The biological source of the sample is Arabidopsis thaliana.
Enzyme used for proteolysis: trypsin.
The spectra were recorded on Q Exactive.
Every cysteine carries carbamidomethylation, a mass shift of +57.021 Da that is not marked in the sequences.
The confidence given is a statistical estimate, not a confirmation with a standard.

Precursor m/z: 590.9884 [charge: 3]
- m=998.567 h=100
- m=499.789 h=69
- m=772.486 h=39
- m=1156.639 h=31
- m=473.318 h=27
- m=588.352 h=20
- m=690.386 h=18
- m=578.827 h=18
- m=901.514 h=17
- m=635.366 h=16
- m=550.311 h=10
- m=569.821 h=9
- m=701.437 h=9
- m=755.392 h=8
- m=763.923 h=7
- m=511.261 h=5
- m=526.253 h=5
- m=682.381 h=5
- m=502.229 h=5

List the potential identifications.
MLEQIGTPEALDLRGK, high, 99%

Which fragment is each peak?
{"y4": 473.318, "y9++": 499.789, "b4": 502.229, "internal-PEALD": 526.253, "y10++": 550.311, "y11-H2O++": 569.821, "y11++": 578.827, "y5": 588.352, "y12++": 635.366, "y13-H2O++": 690.386, "y6": 701.437, "y14-NH3++": 755.392, "y14++": 763.923, "y7": 772.486, "y8": 901.514, "y9": 998.567, "y11": 1156.639}

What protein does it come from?
Transaldolase (AN1_LOCUS22108, A0A654G0W2), residues 281 to 296 (not unique: other genes encoding it, 1).

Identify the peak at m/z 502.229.
m/z: 502.229 | Ion: b4 | Description: the first 4 residues (MLEQ), charge 1+

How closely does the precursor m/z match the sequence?
Error in ppm: +5.0 (calculated m/z 590.9855).

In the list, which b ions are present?
b4.